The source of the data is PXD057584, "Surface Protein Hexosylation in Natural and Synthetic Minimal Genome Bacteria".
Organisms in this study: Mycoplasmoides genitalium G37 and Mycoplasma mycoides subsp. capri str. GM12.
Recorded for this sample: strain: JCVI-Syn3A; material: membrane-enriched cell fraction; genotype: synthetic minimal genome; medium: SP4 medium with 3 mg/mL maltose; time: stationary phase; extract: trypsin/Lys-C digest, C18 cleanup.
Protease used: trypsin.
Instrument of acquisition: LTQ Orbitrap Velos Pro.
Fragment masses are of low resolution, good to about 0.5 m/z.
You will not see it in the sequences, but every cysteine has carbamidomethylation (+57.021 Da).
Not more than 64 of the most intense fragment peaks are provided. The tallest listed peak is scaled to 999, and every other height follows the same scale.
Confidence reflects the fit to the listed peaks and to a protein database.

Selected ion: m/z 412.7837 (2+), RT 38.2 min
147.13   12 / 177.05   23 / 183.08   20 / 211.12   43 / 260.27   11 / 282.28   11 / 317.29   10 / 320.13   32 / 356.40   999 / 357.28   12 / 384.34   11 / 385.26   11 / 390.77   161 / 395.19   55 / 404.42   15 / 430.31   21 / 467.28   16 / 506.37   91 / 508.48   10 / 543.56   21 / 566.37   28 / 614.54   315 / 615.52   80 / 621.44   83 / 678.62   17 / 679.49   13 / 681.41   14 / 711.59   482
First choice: IPAILGLK
How sure: high, 99%
Other possibilities: none in contention
Mods: none
Chemical formula: C40H73N9O9
Calculated mass: 823.5531 Da
Explained intensity: 77%
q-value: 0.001
Protein match: Phosphoenolpyruvate-protein phosphotransferase (ptsI, A0AAE2EHF9)
Position in protein: 200-207
Order taken from the database: L5-K8
Ions assigned: 430.31 y4; 543.56 y5; 614.54 y6; 711.59 y7; 356.40 y7^2; 211.12 b2; 395.19 b4; 615.52 y6+i